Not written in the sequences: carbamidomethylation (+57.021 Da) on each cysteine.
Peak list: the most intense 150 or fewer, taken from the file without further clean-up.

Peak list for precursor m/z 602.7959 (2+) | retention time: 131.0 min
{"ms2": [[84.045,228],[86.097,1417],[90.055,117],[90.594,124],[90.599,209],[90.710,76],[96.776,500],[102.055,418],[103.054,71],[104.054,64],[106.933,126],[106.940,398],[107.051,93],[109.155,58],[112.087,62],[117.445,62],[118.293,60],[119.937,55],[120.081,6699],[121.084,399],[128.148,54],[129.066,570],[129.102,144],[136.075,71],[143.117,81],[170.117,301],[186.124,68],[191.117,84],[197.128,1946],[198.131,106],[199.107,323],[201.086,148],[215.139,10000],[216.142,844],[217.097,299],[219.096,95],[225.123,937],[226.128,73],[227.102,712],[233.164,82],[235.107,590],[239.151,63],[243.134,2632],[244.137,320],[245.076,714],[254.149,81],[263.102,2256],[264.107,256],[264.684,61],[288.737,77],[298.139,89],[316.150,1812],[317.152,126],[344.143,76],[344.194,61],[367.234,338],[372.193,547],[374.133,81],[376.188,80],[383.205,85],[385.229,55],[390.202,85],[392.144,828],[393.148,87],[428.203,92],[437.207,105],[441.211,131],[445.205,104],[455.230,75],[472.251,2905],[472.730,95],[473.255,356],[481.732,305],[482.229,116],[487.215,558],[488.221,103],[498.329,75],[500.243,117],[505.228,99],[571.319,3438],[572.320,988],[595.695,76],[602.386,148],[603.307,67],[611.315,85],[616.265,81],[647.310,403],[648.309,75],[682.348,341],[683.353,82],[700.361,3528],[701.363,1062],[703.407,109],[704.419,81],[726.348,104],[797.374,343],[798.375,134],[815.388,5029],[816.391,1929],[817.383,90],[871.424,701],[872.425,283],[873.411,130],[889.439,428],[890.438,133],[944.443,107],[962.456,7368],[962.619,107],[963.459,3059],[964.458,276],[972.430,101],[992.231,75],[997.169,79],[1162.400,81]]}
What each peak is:
y1: 90.055
y2: 219.096
y3: 316.150
y4: 472.251
y5: 571.319
y6: 700.361
y7: 815.388
y8: 962.456
y8 2+: 481.732
b2: 243.134
b3: 390.202
b4: 505.228
b7: 889.439
y2-H2O: 201.086
y3-H2O: 298.139
y6-H2O: 682.348
y7-H2O: 797.374
y8-H2O: 944.443
y8-H2O 2+: 472.730
b2-H2O: 225.123
b3-H2O: 372.193
b4-H2O: 487.215
b5-H2O: 616.265
b7-H2O: 871.424
a1: 102.055
a2: 215.139
internal-PE-CO: 199.107
internal-PE: 227.102
internal-FD-CO: 235.107
internal-DE: 245.076
internal-FD: 263.102
internal-DEV: 344.143
internal-FDE-H2O: 374.133
internal-IFD: 376.188
internal-RPE: 383.205
internal-FDE: 392.144
internal-DEVR: 500.243
Imm-E-H2O: 84.045
Imm-L/I: 86.097
Imm-R-NH3: 112.087
Imm-F: 120.081
Imm-F isotope: 121.084
a2 isotope: 216.142
b2-H2O isotope: 226.128
b2 isotope: 244.137
internal-FD isotope: 264.107
y3 isotope: 317.152
internal-FDE isotope: 393.148
y4 isotope: 473.255
b4-H2O isotope: 488.221
y5 isotope: 572.320
y6-H2O isotope: 683.353
y6 isotope: 701.363
y7-H2O isotope: 798.375
y7 isotope: 816.391
b7-H2O isotope: 872.425
b7 isotope: 890.438
y8 isotope: 963.459
y8 2nd isotope: 964.458
Candidates, best first: {"EIFDEVRPEA": 0.99}
Molecular formula: C53H81N13O19 | Monoisotopic mass: 1203.5772 Da | Precursor error: +0.1 ppm | Share of listed intensity explained: 88% | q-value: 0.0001 | Observed mass: 1203.577 Da | Residues the ladder does not order: E1-I2

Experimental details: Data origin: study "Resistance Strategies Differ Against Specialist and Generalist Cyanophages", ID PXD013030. Sample conditions: organism: Synechococcus; treatment: cyanophage infection. Enzyme: trypsin. Fragmentation was carried out by HCD, with Q Exactive as the instrument.